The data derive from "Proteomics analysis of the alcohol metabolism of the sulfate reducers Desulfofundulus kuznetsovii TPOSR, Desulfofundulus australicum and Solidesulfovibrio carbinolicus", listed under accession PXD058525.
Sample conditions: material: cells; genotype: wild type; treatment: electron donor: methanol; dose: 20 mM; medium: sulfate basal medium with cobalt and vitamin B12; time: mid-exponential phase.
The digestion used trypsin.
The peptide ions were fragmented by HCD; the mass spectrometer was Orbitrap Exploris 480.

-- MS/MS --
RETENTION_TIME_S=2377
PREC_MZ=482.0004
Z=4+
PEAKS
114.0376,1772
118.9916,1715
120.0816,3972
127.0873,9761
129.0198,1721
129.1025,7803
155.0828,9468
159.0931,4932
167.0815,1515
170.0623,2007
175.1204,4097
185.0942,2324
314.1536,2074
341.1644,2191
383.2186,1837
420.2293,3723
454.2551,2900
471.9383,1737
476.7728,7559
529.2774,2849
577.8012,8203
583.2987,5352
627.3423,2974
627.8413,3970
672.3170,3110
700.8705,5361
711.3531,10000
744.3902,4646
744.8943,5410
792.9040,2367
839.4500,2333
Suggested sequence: GPWPSFVSDIKQEAAHR
Assignment confidence: 98%
Elemental formula: C87H129N25O25 | Calculated mass: 1923.9591 Da | Mass error: +6.9 ppm | Intensity explained: 83% | Cleavages seen: 13 of 16 | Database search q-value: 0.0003 | Precursor neutral mass: 1923.972 Da | Specificity: one end was not made by the enzyme | Stretches of unproven order: G1-P2, S8-D9, A15-H16
Fragment assignments: 175.1204 (y1), 383.2186 (y3), 454.2551 (y4), 583.2987 (y5), 711.3531 (y6), 839.4500 (y7), 420.2293 (y7++), 476.7728 (y8++), 577.8012 (y10++), 627.3423 (y11++), 700.8705 (y12++), 744.3902 (y13++), 792.9040 (y14++), 155.0828 (b2), 341.1644 (b3), 672.3170 (b6), 127.0873 (a2), 167.0815 (internal PS-H2O), 185.0942 (internal PS), 120.0816 (immonium F), 159.0931 (immonium W), 627.8413 (y11++ isotope), 744.8943 (y13++ isotope)